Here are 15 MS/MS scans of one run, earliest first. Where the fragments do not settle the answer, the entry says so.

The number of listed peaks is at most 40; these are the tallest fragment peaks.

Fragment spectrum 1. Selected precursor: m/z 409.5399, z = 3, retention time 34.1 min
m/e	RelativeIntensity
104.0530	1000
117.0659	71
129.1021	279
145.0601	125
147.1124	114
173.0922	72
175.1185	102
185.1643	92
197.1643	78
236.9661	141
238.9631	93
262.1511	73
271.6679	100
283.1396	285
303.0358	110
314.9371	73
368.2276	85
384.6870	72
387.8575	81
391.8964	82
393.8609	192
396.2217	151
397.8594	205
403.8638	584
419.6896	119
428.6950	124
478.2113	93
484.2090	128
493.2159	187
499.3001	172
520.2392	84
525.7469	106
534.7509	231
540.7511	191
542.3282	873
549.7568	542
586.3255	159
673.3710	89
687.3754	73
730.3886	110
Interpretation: KLESAGVIESR and a calcium ion in place of two protons (+37.947 Da), position not fixed by the fragments - strong
Annotated peaks: 175.1185 -> y1, 262.1511 -> y2, 428.6950 -> y8(2+), 493.2159 -> y9(2+), 549.7568 -> y10(2+), 419.6896 -> y8-H2O(2+), 484.2090 -> y9-H2O(2+), 540.7511 -> y10-H2O(2+), 403.8638 -> parent-NH3(3+)

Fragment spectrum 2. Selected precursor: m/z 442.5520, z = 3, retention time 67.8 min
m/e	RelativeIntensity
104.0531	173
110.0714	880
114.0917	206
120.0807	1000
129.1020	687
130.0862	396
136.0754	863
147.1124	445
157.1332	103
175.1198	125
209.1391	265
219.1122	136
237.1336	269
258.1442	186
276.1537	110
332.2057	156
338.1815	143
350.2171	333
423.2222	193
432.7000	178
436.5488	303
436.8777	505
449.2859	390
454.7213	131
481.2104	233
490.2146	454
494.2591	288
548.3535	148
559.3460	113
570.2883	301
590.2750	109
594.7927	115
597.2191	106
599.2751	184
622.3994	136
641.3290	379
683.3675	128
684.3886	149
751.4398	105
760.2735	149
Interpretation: HVLVVYDDLSK plus a calcium ion in place of two protons (+37.947 Da), site not determined - strong
Annotated peaks: 147.1124 -> y1, 594.7927 -> y10(2+), 237.1336 -> b2, 350.2171 -> b3, 449.2859 -> b4, 548.3535 -> b5, 432.7000 -> b7(2+), 490.2146 -> b8(2+), 590.2750 -> b10(2+), 129.1020 -> y1-H2O, 130.0862 -> y1-NH3, 597.2191 -> y5-H2O, 760.2735 -> y6-H2O, 332.2057 -> b3-H2O, 481.2104 -> b8-H2O(2+), 209.1391 -> a2, 436.5488 -> parent-H2O(3+), 436.8777 -> parent-NH3(3+), 110.0714 -> H immonium, 136.0754 -> Y immonium

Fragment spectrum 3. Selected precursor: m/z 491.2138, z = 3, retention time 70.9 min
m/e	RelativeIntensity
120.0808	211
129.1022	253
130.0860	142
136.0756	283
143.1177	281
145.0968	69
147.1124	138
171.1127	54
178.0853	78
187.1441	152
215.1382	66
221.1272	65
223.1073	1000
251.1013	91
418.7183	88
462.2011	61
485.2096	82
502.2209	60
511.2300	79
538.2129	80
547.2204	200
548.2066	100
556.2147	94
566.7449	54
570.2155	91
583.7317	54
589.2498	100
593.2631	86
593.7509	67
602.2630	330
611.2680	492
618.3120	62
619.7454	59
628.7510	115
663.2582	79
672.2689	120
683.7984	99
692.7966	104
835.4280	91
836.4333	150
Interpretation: SYAESYLGETVSK with a calcium ion in place of two protons (+37.947 Da) (unlocalised) - weak
Annotated peaks: 147.1124 -> y1, 511.2300 -> y9(2+), 611.2680 -> y11(2+), 692.7966 -> y12(2+), 462.2011 -> y12(3+), 251.1013 -> b2, 538.2129 -> b5, 129.1022 -> y1-H2O, 130.0860 -> y1-NH3, 502.2209 -> y9-H2O(2+), 566.7449 -> y10-H2O(2+), 602.2630 -> y11-H2O(2+), 683.7984 -> y12-H2O(2+), 223.1073 -> a2, 485.2096 -> parent-H2O(3+), 143.1177 -> int(LG-CO), 171.1127 -> int(LG), 136.0756 -> Y immonium

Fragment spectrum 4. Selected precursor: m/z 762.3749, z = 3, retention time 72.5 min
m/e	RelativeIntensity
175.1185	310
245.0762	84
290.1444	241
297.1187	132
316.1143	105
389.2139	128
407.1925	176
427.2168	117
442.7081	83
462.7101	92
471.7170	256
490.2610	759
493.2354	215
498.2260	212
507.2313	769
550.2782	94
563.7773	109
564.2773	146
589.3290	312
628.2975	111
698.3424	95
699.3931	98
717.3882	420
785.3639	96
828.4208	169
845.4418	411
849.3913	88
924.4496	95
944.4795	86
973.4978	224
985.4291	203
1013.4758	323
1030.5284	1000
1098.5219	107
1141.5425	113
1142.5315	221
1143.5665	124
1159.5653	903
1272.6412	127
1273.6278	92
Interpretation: M[+15.9949]KE[-18.0106]PTLDEAIEGQQQVTVDR - very weak; M[+15.9949]KEPTLD[-18.0106]EAIEGQQQVTVDR - very weak; M[+15.9949]KEPT[-18.0106]LDEAIEGQQQVTVDR - very weak; M[+15.9949]KEPTLDE[-18.0106]AIEGQQQVTVDR - very weak
Too few site-determining ions to place the modification firmly.
Annotated peaks for the leading candidate: 175.1185 -> y1, 290.1444 -> y2, 389.2139 -> y3, 490.2610 -> y4, 589.3290 -> y5, 717.3882 -> y6, 845.4418 -> y7, 973.4978 -> y8, 1030.5284 -> y9, 1159.5653 -> y10, 1272.6412 -> y11, 698.3424 -> b6, 407.1925 -> b7(2+), 471.7170 -> b8(2+), 1013.4758 -> b9, 507.2313 -> b9(2+), 563.7773 -> b10(2+), 628.2975 -> b11(2+), 828.4208 -> y7-NH3, 1141.5425 -> y10-H2O, 1142.5315 -> y10-NH3, 785.3639 -> y14-H2O(2+), 462.7101 -> b8-H2O(2+), 498.2260 -> b9-H2O(2+), 245.0762 -> int(DE), 316.1143 -> int(DEA), 427.2168 -> int(PTLD), 564.2773 -> b10(2+) isotope

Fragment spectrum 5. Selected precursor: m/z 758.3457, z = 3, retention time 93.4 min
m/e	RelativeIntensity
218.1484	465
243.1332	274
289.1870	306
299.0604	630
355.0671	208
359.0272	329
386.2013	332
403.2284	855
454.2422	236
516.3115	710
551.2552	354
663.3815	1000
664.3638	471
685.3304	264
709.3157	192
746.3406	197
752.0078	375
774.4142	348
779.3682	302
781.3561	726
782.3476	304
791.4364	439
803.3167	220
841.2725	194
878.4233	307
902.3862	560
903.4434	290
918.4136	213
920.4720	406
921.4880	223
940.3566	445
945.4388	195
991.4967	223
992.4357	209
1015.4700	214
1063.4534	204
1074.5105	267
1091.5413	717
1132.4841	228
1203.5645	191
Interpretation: NAQHFIETAQ[+0.9840]TSYPFDSMGK - very weak; N[+0.9840]AQHFIETAQTSYPFDSMGK - very weak; NAQHFIETAQTSYPFDSMGK selected as M+1 - very weak; NAQ[+0.9840]HFIETAQTSYPFDSMGK - very weak
Annotated peaks for the leading candidate: 781.3561 -> y7, 1132.4841 -> y10

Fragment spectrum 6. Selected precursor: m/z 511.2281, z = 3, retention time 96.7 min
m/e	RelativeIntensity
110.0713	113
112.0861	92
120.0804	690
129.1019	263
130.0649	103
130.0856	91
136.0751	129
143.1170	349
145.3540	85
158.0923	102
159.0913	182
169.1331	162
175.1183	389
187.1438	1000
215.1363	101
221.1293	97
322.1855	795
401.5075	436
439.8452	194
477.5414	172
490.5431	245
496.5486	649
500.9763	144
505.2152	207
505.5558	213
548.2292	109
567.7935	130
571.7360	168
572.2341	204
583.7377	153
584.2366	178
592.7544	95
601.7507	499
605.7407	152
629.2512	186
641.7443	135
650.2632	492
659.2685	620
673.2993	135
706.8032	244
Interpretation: not identified

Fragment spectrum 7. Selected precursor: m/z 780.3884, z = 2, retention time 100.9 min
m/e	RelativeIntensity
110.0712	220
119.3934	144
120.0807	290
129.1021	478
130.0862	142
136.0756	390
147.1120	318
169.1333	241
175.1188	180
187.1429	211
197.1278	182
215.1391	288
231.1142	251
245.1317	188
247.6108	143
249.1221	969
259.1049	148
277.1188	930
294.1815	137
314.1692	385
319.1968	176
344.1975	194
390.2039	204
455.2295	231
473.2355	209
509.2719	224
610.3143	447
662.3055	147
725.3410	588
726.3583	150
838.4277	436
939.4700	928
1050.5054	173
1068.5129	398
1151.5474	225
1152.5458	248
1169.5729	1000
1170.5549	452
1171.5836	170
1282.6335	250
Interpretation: EFITETIDTNTFK selected as M+1 - very strong
Annotated peaks: 147.1120 -> y1, 294.1815 -> y2, 509.2719 -> y4, 610.3143 -> y5, 725.3410 -> y6, 838.4277 -> y7, 939.4700 -> y8, 1068.5129 -> y9, 1169.5729 -> y10, 1282.6335 -> y11, 277.1188 -> b2, 390.2039 -> b3, 1050.5054 -> b9, 129.1021 -> y1-H2O, 130.0862 -> y1-NH3, 1151.5474 -> y10-H2O, 1152.5458 -> y10-NH3, 259.1049 -> b2-H2O, 473.2355 -> b4-H2O, 249.1221 -> a2, 187.1429 -> int(IT-CO), 197.1278 -> int(IT-H2O), 215.1391 -> int(IT), 120.0807 -> F immonium

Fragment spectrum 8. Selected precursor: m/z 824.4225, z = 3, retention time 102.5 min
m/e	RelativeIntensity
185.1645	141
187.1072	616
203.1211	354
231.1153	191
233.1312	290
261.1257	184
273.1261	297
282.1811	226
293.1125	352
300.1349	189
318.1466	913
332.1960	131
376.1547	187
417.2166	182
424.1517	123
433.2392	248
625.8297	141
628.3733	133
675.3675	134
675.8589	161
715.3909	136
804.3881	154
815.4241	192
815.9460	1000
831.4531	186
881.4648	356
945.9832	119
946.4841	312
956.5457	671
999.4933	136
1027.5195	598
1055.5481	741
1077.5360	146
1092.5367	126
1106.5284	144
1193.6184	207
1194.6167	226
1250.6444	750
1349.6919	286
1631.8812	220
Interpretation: SVMVYEMPALVGPHQGELVTNAK selected as M+1 - very strong
Annotated peaks: 332.1960 -> y3, 433.2392 -> y4, 831.4531 -> y8, 1193.6184 -> y11, 1250.6444 -> y12, 625.8297 -> y12(2+), 675.3675 -> y13(2+), 815.9460 -> y16(2+), 881.4648 -> y17(2+), 945.9832 -> y18(2+), 1027.5195 -> y19(2+), 187.1072 -> b2, 318.1466 -> b3, 417.2166 -> b4, 300.1349 -> b3-H2O, 203.1211 -> int(VM-CO), 231.1153 -> int(VM), 282.1811 -> int(PAL), 293.1125 -> int(YE), 424.1517 -> int(YEM), 946.4841 -> y18(2+) isotope, 1194.6167 -> y11 isotope

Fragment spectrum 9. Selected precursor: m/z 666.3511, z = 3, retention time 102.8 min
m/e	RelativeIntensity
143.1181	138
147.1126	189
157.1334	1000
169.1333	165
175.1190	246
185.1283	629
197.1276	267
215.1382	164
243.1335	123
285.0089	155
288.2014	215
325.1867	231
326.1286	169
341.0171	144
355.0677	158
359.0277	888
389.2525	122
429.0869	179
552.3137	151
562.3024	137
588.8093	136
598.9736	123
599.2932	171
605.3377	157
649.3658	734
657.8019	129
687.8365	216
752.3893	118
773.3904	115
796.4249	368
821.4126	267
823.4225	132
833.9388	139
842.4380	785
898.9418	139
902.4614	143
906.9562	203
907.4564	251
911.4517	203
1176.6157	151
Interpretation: ALEPVIPSEKDFPYTIR plus a sodium ion in place of a proton (+21.982 Da), site not determined - strong
Annotated peaks: 175.1190 -> y1, 288.2014 -> y2, 389.2525 -> y3, 552.3137 -> y4, 649.3658 -> y5, 325.1867 -> y5(2+), 687.8365 -> y11(2+), 842.4380 -> y14(2+), 906.9562 -> y15(2+), 185.1283 -> b2, 157.1334 -> a2, 169.1333 -> int(PV-CO), 197.1276 -> int(PV), 215.1382 -> int(TI), 243.1335 -> int(LE), 907.4564 -> y15(2+) isotope

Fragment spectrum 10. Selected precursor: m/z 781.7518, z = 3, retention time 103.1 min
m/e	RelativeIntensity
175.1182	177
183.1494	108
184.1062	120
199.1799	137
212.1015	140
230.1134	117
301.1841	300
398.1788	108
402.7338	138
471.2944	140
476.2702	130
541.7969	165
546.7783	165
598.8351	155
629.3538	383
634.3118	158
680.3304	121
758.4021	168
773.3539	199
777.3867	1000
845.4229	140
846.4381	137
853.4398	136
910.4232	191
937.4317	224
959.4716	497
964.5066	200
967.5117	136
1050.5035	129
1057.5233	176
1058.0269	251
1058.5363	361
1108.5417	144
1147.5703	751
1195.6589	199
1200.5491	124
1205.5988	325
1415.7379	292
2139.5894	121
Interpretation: KTPLNIHFMLPSSVPAASFER selected as M+1 - strong
Annotated peaks: 175.1182 -> y1, 680.3304 -> y6, 777.3867 -> y7, 1050.5035 -> y10, 1147.5703 -> y11, 402.7338 -> b7(2+), 476.2702 -> b8(2+), 541.7969 -> b9(2+), 1195.6589 -> b10, 212.1015 -> int(AAS-H2O), 230.1134 -> int(AAS)

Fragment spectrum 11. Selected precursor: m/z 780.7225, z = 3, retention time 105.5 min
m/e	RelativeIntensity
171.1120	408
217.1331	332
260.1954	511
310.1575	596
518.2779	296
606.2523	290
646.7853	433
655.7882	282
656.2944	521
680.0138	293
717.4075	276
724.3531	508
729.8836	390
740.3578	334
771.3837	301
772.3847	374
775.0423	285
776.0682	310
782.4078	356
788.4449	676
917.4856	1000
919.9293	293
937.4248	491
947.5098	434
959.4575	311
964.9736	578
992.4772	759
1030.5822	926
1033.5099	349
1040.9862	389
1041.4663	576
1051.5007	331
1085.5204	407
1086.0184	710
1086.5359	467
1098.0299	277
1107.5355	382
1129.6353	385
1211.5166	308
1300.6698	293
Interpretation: GLWSEEEETKVIEAAKEEIK with a sodium ion in place of a proton (+21.982 Da); the site is not settled - weak
Annotated peaks: 260.1954 -> y2, 518.2779 -> y4, 717.4075 -> y6, 788.4449 -> y7, 917.4856 -> y8, 1030.5822 -> y9, 1129.6353 -> y10, 992.4772 -> y17(2+), 1085.5204 -> y18(2+), 171.1120 -> b2, 1211.5166 -> b10, 606.2523 -> b10(2+), 655.7882 -> b11(2+), 1040.9862 -> b18(2+), 646.7853 -> b11-H2O(2+), 775.0423 -> parent-NH3(3+), 1086.0184 -> y18(2+) isotope

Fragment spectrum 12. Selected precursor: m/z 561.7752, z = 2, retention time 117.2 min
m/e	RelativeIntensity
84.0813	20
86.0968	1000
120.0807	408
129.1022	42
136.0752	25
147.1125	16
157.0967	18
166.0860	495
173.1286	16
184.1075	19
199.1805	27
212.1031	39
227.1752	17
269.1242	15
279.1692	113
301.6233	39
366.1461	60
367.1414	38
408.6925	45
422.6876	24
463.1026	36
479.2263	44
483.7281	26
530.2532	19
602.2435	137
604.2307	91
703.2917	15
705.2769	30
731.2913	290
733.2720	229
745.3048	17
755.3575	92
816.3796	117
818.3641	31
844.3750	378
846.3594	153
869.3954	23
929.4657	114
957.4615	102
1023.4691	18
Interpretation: VGPNPDELLF plus a sodium ion in place of a proton (+21.982 Da), site not determined - strong
Annotated peaks: 166.0860 -> y1, 279.1692 -> y2, 755.3575 -> y6, 869.3954 -> y7, 1023.4691 -> y9, 157.0967 -> b2, 602.2435 -> b6, 731.2913 -> b7, 844.3750 -> b8, 957.4615 -> b9, 129.1022 -> a2, 816.3796 -> a8, 929.4657 -> a9, 184.1075 -> int(PN-CO), 199.1805 -> int(LL-CO), 212.1031 -> int(PN), 227.1752 -> int(LL), 269.1242 -> int(GPN), 86.0968 -> L/I immonium, 120.0807 -> F immonium

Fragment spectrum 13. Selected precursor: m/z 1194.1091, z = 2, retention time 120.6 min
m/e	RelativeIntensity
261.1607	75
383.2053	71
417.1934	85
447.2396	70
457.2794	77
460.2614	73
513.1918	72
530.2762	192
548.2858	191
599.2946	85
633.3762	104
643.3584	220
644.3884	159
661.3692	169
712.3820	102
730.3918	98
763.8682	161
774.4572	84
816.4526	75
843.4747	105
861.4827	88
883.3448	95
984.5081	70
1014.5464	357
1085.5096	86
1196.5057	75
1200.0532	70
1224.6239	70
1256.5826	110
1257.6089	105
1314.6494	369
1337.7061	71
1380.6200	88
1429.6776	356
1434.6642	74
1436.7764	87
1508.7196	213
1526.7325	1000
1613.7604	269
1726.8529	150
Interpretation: LFWTLLSPN[+0.9840]GGGEPTGDLAEAIK - very strong
Annotated peaks: 644.3884 -> y6, 816.4526 -> y8, 1014.5464 -> y10, 1314.6494 -> y14, 1429.6776 -> y15, 1526.7325 -> y16, 763.8682 -> y16(2+), 1613.7604 -> y17, 1726.8529 -> y18, 261.1607 -> b2, 447.2396 -> b3, 548.2858 -> b4, 661.3692 -> b5, 774.4572 -> b6, 861.4827 -> b7, 1508.7196 -> y16-H2O, 530.2762 -> b4-H2O, 643.3584 -> b5-H2O, 843.4747 -> b7-H2O, 633.3762 -> a5, 513.1918 -> int(PN[+0.9840]GGGE)

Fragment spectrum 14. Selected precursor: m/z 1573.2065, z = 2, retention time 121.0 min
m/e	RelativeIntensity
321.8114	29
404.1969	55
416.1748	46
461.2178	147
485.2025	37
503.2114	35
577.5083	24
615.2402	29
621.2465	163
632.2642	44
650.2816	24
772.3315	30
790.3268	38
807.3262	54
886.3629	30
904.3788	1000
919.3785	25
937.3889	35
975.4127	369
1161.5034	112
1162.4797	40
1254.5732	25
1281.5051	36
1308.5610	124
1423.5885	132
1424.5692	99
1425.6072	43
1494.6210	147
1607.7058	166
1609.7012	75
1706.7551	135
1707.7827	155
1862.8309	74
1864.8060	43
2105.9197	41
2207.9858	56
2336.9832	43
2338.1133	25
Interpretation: ATDQSFSAETNEGVVLADFWAPWC[+57.0215]GPC[+57.0215]K selected as M+2 - very strong
Annotated peaks: 404.1969 -> y3, 461.2178 -> y4, 621.2465 -> y5, 807.3262 -> y6, 904.3788 -> y7, 975.4127 -> y8, 1161.5034 -> y9, 1308.5610 -> y10, 1423.5885 -> y11, 1494.6210 -> y12, 1607.7058 -> y13, 1706.7551 -> y14, 2105.9197 -> y18, 416.1748 -> b4, 503.2114 -> b5, 650.2816 -> b6, 937.3889 -> b9, 1281.5051 -> b12, 485.2025 -> b5-H2O, 632.2642 -> b6-H2O, 790.3268 -> b8-H2O, 919.3785 -> b9-H2O

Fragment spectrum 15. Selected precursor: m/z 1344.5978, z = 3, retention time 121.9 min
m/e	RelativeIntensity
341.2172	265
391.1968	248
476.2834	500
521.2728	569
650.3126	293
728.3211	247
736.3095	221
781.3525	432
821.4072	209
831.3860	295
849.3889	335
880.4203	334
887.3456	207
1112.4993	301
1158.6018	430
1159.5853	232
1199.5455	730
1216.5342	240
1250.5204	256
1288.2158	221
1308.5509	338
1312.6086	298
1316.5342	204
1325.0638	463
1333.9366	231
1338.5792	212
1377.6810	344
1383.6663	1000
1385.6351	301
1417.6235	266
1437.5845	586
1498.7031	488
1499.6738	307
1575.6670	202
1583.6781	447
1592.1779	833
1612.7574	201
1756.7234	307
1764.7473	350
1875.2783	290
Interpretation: GILGYSEEPLVSGDYNGNQNSSTIDALSTMVMEGSMVK, carrying a calcium ion in place of two protons (+37.947 Da) at an undetermined site - weak
Annotated peaks: 521.2728 -> y5, 650.3126 -> y6, 781.3525 -> y7, 880.4203 -> y8, 1112.4993 -> y10, 1199.5455 -> y11, 1312.6086 -> y12, 1383.6663 -> y13, 1498.7031 -> y14, 1437.5845 -> y27(2+), 1592.1779 -> y30(2+), 1764.7473 -> y33(2+), 341.2172 -> b4, 849.3889 -> b8, 1158.6018 -> b11, 1583.6781 -> y30-NH3(2+), 831.3860 -> b8-H2O, 1338.5792 -> parent-H2O(3+)

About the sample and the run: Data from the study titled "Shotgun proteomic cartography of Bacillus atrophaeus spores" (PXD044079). The material is from Bacillus atrophaeus ATCC 9372. Sample details: strain: ATCC 9372; material: spores; extract: SDS-PAGE single band, trypsin digest. Enzyme: trypsin. MS instrument: Q Exactive HF.